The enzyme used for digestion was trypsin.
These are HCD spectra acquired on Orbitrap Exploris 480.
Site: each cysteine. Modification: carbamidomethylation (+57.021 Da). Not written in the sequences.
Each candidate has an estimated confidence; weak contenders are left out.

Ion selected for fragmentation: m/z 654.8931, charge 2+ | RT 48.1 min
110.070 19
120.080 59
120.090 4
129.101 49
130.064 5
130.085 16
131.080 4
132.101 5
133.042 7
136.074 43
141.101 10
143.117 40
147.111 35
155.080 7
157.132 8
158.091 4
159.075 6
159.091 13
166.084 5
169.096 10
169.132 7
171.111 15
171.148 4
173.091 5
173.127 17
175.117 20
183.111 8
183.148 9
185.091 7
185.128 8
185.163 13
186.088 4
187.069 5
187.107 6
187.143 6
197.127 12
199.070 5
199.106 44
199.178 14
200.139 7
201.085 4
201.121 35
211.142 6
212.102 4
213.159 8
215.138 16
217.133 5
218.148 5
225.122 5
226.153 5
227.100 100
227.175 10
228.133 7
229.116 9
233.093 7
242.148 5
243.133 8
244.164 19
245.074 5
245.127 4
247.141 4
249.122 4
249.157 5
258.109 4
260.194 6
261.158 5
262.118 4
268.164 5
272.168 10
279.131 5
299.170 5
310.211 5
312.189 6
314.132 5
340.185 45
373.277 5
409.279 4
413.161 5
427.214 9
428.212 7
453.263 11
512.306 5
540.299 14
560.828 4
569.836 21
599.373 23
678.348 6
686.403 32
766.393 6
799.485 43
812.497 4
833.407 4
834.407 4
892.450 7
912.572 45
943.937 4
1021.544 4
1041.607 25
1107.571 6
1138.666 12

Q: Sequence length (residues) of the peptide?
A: Number of residues: 12.

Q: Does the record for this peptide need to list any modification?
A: Negative.

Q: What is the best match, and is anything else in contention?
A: GIPEILSPELLK
How sure: confident

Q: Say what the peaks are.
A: 129.101 -> y1-18; 130.085 -> y1-17; 143.117 -> a2; 147.111 -> y1; 171.111 -> b2; 260.194 -> y2; 268.164 -> b3; 314.132 -> internal SPE; 340.185 -> internal IPE; 373.277 -> y3; 427.214 -> internal LSPE; 453.263 -> internal IPEI; 512.306 -> y9-18^2; 540.299 -> internal PEILS; 560.828 -> y10-18^2; 569.836 -> y10^2; 599.373 -> y5; 686.403 -> y6; 799.485 -> y7; 912.572 -> y8; 1041.607 -> y9; 1138.666 -> y10